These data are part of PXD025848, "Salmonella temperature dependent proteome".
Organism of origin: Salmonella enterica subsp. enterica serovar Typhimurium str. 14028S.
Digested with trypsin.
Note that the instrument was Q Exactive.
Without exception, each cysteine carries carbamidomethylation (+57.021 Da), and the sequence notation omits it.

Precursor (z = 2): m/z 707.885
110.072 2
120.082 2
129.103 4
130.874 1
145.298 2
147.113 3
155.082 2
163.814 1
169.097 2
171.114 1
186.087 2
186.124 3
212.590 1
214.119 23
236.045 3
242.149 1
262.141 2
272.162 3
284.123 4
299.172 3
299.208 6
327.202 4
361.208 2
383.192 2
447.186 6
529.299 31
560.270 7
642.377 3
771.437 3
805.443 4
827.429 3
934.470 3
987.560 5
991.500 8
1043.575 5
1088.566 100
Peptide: GGVIPGEYIPAVDK, 99%
Calculated monoisotopic mass: 1413.7504 Da; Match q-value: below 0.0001; Neutral mass: 1413.755 Da; Order not shown by the fragments: G1-V3, P10-A11
Peak assignments:
129.103  y1-H2O
147.113  y1
155.082  internal PG
169.097  internal PA
171.114  internal AV
186.124  a3
214.119  b3
262.141  y2
284.123  internal PGE
299.208  a4
327.202  b4
361.208  y3
383.192  internal PAVD
447.186  internal PGEY
529.299  y5
560.270  internal PGEYI
642.377  y6
805.443  y7
934.470  y8
991.500  y9
1088.566  y10